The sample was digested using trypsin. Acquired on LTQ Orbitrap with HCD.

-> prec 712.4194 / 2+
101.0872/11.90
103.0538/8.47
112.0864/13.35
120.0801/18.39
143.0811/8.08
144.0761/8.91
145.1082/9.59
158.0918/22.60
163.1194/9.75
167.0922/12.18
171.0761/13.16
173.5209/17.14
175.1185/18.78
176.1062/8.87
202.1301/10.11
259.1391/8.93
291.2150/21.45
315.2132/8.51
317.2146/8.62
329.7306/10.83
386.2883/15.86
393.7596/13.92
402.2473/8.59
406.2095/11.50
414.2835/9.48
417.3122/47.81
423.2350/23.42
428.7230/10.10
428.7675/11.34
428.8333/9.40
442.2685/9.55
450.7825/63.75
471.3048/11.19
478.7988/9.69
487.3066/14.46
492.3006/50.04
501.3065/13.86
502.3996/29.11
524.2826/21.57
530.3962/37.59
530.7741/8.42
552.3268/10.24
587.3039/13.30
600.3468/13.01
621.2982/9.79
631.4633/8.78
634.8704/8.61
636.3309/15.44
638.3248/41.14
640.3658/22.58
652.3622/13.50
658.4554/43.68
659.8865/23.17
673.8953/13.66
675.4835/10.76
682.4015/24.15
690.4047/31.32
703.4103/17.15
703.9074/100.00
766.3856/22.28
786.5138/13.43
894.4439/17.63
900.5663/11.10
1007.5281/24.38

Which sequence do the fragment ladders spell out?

For the precursor at m/z 712.4194 in charge state 2+, the neutral mass is 1422.824 Da.

y-ion series, C-terminus onward, starting at 19.018 (water plus a proton):
y1 175.1185: +156.1007 = R
y3 423.2350: +248.1165 = a gap that fits F + T (order open)
y4 524.2826: +101.0476 = T
y5 638.3248: +114.0422 = N
y6 766.3856: +128.0608 = Q
y7 894.4439: +128.0583 = Q
y8 1007.5281: +113.0842 = L/I
From: last y ion; to: whole peptide (MH+); difference: 416.30 = K(+144.10) with the terminal +144.10

b series read N-terminus first; origin at a proton (1.007):
b1 417.3122: +416.3049 = K(+144.10) with the terminal +144.10
b2 530.3962: +113.0840 = L/I
b3 658.4554: +128.0592 = Q
b4 786.5138: +128.0584 = Q
b5 900.5663: +114.0525 = N

That gives [+144.1021]-K[+144.1021]LQQNT(248.1165 Da)R; these steps do not settle the rest. L is written for L/I.

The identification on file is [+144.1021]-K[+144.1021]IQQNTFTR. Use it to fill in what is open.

FT weighs 248.116, for the gap of 248.1165.
Total: 1422.819 Da calculated, 1422.824 Da from the precursor.

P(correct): 0.99
Annotation:
| m/z | ion |
|---|---|
| 112.0864 | imm R-17 |
| 120.0801 | imm F |
| 158.0918 | y1-17 |
| 175.1185 | y1 |
| 259.1391 | y2-17 |
| 393.7596 | b4(2+) |
| 406.2095 | y3-17 |
| 417.3122 | b1 |
| 423.2350 | y3 |
| 442.2685 | b5-17(2+) |
| 450.7825 | b5(2+) |
| 492.3006 | b6-18(2+) |
| 501.3065 | b6(2+) |
| 502.3996 | a2 |
| 524.2826 | y4 |
| 530.3962 | b2 |
| 621.2982 | y5-17 |
| 638.3248 | y5 |
| 658.4554 | b3 |
| 703.4103 | prec-18(2+) |
| 703.9074 | prec-17(2+) |
| 766.3856 | y6 |
| 786.5138 | b4 |
| 894.4439 | y7 |
| 900.5663 | b5 |
| 1007.5281 | y8 |